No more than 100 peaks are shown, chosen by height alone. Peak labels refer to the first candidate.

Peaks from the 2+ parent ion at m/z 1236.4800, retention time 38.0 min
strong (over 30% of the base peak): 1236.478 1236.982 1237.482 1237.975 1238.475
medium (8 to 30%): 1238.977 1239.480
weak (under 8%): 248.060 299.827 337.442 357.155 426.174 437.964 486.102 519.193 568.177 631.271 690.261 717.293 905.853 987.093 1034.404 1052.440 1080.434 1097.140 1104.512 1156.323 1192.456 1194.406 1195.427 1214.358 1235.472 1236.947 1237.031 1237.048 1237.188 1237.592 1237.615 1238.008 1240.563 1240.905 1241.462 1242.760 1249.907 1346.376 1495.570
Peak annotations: 1052.44 y9; 1495.57 y13; 357.16 b3; 717.29 b6; 1034.40 b9; 1194.41 b10; 1236.48 precursor++; 1236.98 precursor++ isotope
Possible identities:
1. C[+57.0215]PVC[+57.0215]LSMEGC[+57.0215]PEGTTEEMC[+57.0215]PK	0.90
Mods: carbamidomethylation on C1, carbamidomethylation on C4, carbamidomethylation on C10 and carbamidomethylation on C19; Calculated monoisotopic mass: 2470.9605 Da; Intensity explained: 40%; Backbone bonds with an ion: 6 of 20; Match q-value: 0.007; Observed mass: 2470.945 Da; Order not shown by the fragments: C1-V3, C4-S6, M7-E8, P11-E12, G13-K21

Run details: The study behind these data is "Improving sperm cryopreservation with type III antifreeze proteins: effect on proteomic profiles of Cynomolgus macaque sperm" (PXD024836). Sample conditions: organism: Macaca fascicularis; material: sperm. The digesting enzyme was trypsin. Which instrument? timsTOF Pro.